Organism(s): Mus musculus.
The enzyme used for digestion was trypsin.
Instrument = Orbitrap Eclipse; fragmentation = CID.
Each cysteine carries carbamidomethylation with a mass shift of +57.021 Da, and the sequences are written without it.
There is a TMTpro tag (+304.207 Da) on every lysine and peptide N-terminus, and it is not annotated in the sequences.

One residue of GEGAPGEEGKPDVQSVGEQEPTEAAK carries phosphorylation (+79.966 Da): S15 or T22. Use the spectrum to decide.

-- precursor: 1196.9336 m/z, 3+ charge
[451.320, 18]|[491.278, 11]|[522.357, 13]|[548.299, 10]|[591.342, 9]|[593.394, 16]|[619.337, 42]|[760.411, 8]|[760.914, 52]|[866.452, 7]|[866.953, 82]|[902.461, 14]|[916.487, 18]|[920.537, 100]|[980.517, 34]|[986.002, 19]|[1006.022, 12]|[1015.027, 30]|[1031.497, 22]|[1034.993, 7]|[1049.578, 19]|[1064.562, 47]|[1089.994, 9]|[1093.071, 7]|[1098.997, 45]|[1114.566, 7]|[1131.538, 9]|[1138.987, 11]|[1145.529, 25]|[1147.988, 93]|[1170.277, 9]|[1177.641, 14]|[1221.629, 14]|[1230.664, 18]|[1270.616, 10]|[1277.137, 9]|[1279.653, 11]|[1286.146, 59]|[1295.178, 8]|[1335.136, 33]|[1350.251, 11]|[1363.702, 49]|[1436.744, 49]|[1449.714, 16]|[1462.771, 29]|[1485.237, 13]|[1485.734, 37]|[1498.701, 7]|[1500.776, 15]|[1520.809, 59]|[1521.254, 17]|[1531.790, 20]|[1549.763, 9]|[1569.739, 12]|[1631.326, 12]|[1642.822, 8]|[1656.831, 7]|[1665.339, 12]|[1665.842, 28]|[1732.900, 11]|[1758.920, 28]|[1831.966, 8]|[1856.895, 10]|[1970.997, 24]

Assigned site S15: GEGAPGEEGKPDVQS[+79.9663]VGEQEPTEAAK. y_6 at 920.537, b_20++ at 1335.136 and y_10 at 1363.702 can be explained by S15 but not by T22.

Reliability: firm
Annotated peaks: 451.320 y_1 | 522.357 y_2 | 593.394 y_3 | 920.537 y_6 | 1049.578 y_7 | 1177.641 y_8 | 1363.702 y_10 | 1462.771 y_11 | 1856.895 y_14 | 1034.993 y_16++ | 1279.653 y_18++ | 1485.734 y_22++ | 1521.254 y_23++ | 1549.763 y_24++ | 491.278 b_2 | 548.299 b_3 | 619.337 b_4 | 902.461 b_7 | 1031.497 b_8 | 1520.809 b_10 | 760.914 b_10++ | 1732.900 b_12 | 866.953 b_12++ | 1831.966 b_13 | 916.487 b_13++ | 980.517 b_14++ | 1270.616 b_19++ | 1335.136 b_20++ | 1498.701 b_23++ | 1569.739 b_25++ | 1531.790 y_12-H3PO4 | 1758.920 y_14-H3PO4 | 1970.997 y_16-H3PO4 | 986.002 y_16-H3PO4++ | 1230.664 y_18-H3PO4++ | 1295.178 y_19-H3PO4++ | 1436.744 y_22-H3PO4++ | 1500.776 y_24-H3PO4++ | 1015.027 b_15-H3PO4++ | 1064.562 b_16-H3PO4++ | 1093.071 b_17-H3PO4++ | 1221.629 b_19-H3PO4++ | 1286.146 b_20-H3PO4++ | 1449.714 b_23-H3PO4++ | 1485.237 b_24-H3PO4++ | 591.342 a_4